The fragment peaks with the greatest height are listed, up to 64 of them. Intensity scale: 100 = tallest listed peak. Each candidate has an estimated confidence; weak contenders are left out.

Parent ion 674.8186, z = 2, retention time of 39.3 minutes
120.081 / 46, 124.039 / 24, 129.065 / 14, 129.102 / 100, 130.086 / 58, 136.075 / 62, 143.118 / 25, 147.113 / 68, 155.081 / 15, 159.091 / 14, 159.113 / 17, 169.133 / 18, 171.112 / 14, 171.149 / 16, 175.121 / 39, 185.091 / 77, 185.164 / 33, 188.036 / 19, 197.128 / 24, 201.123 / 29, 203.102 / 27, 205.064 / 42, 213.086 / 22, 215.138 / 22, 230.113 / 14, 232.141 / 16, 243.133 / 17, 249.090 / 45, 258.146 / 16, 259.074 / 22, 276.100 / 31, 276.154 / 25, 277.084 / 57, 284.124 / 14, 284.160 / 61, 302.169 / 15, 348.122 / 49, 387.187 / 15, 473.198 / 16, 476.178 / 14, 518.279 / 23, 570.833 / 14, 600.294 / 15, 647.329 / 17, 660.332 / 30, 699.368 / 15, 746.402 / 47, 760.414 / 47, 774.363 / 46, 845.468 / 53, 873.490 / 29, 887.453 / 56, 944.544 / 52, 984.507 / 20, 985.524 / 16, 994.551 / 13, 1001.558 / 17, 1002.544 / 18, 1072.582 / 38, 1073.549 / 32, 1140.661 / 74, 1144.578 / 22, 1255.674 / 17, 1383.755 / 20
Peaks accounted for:
m/z 887.453: y8+
m/z 774.363: y7+
m/z 205.064: b2+
m/z 175.121: y1+
m/z 1073.549: y9+
m/z 276.100: b3+
m/z 660.332: y6+
m/z 1144.578: y10+
m/z 232.141: y2+
m/z 159.091: immonium W
Putative peptide: GM(+15.99)AWLNGEEIGR
Confidence in the match: near certain
PTMs: oxidation on M2; Formula: C57H89N17O19S; Monoisotopic mass: 1347.6241 Da; Error: -1.1 ppm; Matched intensity: 17%; Cleavages seen: 7 of 11; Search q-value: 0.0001; Residues the ladder does not order: G1-M2, G7-I10
Likely interfering peptide: M(+15.99)EAQILELEEK (2+), giving y1+ 147.113, y2+ 276.154, b2+ 277.084, b3+ 348.122, y4+ 518.279, y5+ 647.329, y6+ 760.414, y7+ 873.490, y8+ 1001.558

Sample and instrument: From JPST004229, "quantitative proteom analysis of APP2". The sample is from Arabidopsis thaliana. Proteins were digested with trypsin. MS/MS on Orbitrap Exploris 480, fragmentation by HCD.